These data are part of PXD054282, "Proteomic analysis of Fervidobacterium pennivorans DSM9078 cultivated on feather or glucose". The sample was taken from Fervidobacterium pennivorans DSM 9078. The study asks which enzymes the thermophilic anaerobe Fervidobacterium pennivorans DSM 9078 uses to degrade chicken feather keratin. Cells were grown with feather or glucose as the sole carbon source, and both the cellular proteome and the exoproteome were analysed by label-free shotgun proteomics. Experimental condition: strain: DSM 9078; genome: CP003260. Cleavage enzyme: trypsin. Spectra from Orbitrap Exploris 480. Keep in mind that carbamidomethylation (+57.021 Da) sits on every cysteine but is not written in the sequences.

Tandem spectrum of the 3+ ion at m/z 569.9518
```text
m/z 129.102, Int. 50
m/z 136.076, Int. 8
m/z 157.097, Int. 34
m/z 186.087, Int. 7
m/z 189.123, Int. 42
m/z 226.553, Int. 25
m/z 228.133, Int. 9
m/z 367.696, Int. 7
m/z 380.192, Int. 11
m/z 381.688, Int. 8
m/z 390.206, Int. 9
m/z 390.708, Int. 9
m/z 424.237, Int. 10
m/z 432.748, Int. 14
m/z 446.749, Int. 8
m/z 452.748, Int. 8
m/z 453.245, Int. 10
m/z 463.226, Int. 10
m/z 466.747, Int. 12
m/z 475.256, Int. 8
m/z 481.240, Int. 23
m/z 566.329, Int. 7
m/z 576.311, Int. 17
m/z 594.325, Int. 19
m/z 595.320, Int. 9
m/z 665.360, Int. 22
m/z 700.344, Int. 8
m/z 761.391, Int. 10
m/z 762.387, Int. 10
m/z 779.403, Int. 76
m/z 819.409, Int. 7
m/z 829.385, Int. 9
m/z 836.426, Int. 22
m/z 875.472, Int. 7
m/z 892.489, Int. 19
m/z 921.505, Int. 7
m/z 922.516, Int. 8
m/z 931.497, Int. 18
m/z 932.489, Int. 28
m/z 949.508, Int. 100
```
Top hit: M(ox)VDKLYIEAQYYR
Reliability: 60%
Competing matches: -
Precursor neutral mass: 1706.834 Da
Fragment ions:
y5	700.344
y6	829.385
y7-NH3^2+	463.226
imm Y	136.076